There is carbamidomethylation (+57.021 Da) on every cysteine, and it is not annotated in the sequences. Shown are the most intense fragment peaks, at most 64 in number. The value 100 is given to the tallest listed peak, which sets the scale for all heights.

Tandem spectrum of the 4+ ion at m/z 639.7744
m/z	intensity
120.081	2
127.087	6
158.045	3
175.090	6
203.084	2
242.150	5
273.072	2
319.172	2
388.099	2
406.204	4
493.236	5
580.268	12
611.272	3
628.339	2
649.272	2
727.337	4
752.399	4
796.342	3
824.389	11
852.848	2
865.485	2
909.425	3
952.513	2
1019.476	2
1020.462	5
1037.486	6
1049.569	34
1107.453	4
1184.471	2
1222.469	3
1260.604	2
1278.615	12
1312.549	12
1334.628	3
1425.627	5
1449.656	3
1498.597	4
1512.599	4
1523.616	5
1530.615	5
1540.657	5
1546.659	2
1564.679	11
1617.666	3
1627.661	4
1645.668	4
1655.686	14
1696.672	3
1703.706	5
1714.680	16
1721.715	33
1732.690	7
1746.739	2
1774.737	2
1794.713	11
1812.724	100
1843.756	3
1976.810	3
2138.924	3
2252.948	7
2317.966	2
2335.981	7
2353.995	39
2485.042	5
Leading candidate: AMTDTFTLQAHDQFSPFSSSSGR and a calcium ion in place of two protons (+37.947 Da), position not fixed by the fragments - good
Source protein: Methylcrotonoyl-CoA carboxylase subunit alpha, mitochondrial (MCCC1, Q96RQ3); Location: 521-543; Organism: Homo sapiens; Precursor neutral mass: 2555.068 Da
Marked peaks: imm. F (120.08); a2 (175.09); b2 (203.08); LQ internal (242.15); y3 (319.17); y4 (406.20); y5 (493.24); y6 (580.27); y7 (727.34); y8 (824.39); b13 (1498.60); a14 (1617.67); b14-H2O (1627.66); b14 (1645.67); b15-H2O (1714.68); b15 (1732.69); b16-NH3 (1812.72); b17 (1976.81); y20 (2252.95); y21-H2O (2335.98); y21 (2354.00); y22 (2485.04)

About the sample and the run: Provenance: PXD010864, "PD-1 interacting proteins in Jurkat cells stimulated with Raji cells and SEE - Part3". The sample was taken from Homo sapiens. Sample conditions: strain: Jurkat T cells with Raji B cells; material: cell lysate; extract: Strep-Tactin affinity purification of PD-1 complexes. Digest: trypsin. Measurements were performed with Orbitrap Fusion Lumos as the instrument. Where isotope peaks gave a fragment's charge, it was converted to its singly charged m/z.